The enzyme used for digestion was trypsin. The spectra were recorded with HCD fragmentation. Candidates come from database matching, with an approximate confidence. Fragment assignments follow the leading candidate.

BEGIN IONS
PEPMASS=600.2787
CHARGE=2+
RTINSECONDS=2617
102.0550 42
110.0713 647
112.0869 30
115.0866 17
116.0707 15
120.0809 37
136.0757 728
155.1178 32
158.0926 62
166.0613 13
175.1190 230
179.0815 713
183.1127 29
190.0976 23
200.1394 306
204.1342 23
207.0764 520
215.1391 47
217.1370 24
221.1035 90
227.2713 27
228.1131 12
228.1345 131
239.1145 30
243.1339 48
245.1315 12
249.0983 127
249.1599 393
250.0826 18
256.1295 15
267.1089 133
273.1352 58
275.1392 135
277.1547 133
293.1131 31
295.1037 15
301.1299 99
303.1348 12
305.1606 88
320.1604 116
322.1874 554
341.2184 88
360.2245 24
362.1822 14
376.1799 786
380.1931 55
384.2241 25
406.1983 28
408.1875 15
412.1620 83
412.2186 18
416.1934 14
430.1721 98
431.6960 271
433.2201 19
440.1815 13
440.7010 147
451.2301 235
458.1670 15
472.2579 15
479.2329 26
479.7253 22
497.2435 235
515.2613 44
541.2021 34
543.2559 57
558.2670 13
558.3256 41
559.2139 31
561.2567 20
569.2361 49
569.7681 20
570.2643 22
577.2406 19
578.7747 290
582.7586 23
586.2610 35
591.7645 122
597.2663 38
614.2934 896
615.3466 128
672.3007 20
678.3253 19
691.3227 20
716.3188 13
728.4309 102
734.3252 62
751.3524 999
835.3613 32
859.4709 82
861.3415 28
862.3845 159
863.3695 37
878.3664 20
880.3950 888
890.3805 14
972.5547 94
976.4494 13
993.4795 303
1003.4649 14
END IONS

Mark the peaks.
175.1190 = y1 | 322.1874 = y2 | 451.2301 = y3 | 614.2934 = y4 | 751.3524 = y5 | 376.1799 = y5^2+ | 880.3950 = y6 | 440.7010 = y6^2+ | 993.4795 = y7 | 497.2435 = y7^2+ | 207.0764 = b1 | 320.1604 = b2 | 586.2610 = b4 | 878.3664 = b6 | 158.0926 = y1-NH3 | 305.1606 = y2-NH3 | 433.2201 = y3-H2O | 597.2663 = y4-NH3 | 734.3252 = y5-NH3 | 862.3845 = y6-H2O | 863.3695 = y6-NH3 | 431.6960 = y6-H2O^2+ | 976.4494 = y7-NH3 | 179.0815 = a1 | 558.2670 = a4 | 591.7645 = precursor-NH3^2+ | 215.1391 = internal-LE-CO | 239.1145 = internal-EH-CO | 243.1339 = internal-LE | 249.0983 = internal-EH-H2O | 267.1089 = internal-EH | 273.1352 = internal-HY-CO | 293.1131 = internal-YE | 301.1299 = internal-HY | 362.1822 = internal-LEH-H2O | 380.1931 = internal-LEH | 412.1620 = internal-EHY-H2O | 430.1721 = internal-EHY | 440.1815 = internal-YEF | 543.2559 = internal-LEHY | 559.2139 = internal-EHYE | 577.2406 = internal-HYEF | 102.0550 = immonium E | 110.0713 = immonium H | 112.0869 = immonium R-NH3 | 120.0809 = immonium F | 136.0757 = immonium Y

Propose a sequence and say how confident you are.
(+43.01)-YLEHYEFR 0.90

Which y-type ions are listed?
y1, y2, y3, y4, y5, y6 and y7.